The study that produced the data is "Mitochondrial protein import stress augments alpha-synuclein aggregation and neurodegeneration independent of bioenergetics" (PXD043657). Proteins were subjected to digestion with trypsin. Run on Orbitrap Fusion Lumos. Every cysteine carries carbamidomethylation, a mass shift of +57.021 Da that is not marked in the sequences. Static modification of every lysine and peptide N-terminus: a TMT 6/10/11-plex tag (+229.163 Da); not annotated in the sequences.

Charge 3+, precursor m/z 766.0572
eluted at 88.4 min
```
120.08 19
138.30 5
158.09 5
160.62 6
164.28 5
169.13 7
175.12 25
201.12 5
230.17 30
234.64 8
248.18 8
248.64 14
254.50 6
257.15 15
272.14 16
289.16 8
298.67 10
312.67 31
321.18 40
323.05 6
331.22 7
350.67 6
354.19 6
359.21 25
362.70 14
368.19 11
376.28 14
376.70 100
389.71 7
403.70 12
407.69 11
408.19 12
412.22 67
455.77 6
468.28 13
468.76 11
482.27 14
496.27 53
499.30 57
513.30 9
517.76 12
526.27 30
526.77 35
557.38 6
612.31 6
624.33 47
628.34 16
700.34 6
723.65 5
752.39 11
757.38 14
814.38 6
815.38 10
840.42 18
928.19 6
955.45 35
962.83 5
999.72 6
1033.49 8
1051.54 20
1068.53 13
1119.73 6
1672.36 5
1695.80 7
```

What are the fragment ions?
175.12 = y1; 289.16 = y2; 499.30 = y4; 628.34 = y5; 757.38 = y6; 359.21 = b1; 496.27 = b2; 248.64 = b2(2+); 624.33 = b3; 312.67 = b3(2+); 752.39 = b4; 376.70 = b4(2+); 412.22 = b5(2+); 468.76 = b6(2+); 1051.54 = b7; 526.27 = b7(2+); 158.09 = y1-NH3; 272.14 = y2-NH3; 482.27 = y4-NH3; 840.42 = y7-CH4SO; 955.45 = y8-CH4SO; 1068.53 = y9-CH4SO; 368.19 = b4-NH3(2+); 403.70 = b5-NH3(2+); 517.76 = b7-NH3(2+); 331.22 = a1; 468.28 = a2; 230.17 = whole tag; 526.77 = b7(2+) isotope

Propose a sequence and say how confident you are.
EHQQALDILDM[+15.9949]EEPINR
Probability: 99%

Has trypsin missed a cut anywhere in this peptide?
It has none.

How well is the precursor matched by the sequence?
From the calculated m/z, 766.0529, an error of +5.6 ppm follows.

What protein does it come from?
Cell division cycle protein 16 homolog (Cdc16, Q8R349), residues 85 to 101.

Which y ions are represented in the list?
y1, y2, y4, y5 and y6.